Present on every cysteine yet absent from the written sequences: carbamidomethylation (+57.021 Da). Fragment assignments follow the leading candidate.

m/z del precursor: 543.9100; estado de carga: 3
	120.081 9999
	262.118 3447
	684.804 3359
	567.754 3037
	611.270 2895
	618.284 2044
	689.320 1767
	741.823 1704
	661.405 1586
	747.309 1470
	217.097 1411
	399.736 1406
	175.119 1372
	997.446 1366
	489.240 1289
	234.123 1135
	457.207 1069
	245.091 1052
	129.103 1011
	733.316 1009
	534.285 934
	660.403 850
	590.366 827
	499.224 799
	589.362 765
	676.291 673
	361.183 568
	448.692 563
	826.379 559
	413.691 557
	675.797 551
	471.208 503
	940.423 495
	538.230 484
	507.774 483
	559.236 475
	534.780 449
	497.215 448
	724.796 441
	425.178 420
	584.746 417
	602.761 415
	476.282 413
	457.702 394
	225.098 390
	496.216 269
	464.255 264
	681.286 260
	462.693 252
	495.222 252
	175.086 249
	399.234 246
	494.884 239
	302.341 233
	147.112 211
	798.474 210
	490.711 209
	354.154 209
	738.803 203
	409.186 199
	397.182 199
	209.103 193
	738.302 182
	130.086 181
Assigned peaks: immonium F at 120.081; y1 at 175.119; int(HA) at 209.103; int(SH) at 225.098; a2 at 234.123; b2-NH3 at 245.091; b2 at 262.118; y3 at 361.183; b3 at 409.186; y7^2+ at 413.691; b8-NH3^2+ at 462.693; b8^2+ at 471.208; y4 at 489.240; y9-NH3^2+ at 490.711; y13^3+ at 494.884; y13^3+ iso1 at 495.222; b4 at 496.216; y9^2+ at 499.224; parent-NH3^3+ at 538.230; y10-NH3^2+ at 559.236; y10^2+ at 567.754; y11-NH3^2+ at 602.761; y11^2+ at 611.270; y5 at 618.284; y12-H2O^2+ at 675.797; y12-NH3^2+ at 676.291; y12^2+ at 684.804; y6 at 689.320; y13-NH3^2+ at 733.316; y13^2+ at 741.823; y7 at 826.379; y8 at 940.423; y9 at 997.446
Best hit: FNFSHGNHAEQGER [0.99]
Modified residues: none; Monoisotopic mass: 1628.7080 Da; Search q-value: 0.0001; Neutral mass: 1628.708 Da; Order not fixed by the main ion series: G12-E13
Likely co-fragmented peptide: ASEHAILTSR, 2+, precursor 542.79. Ions: b4 at 425.178; y4 at 476.282; y5 at 589.362; y6 at 660.403

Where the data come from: Digestion was done with trypsin.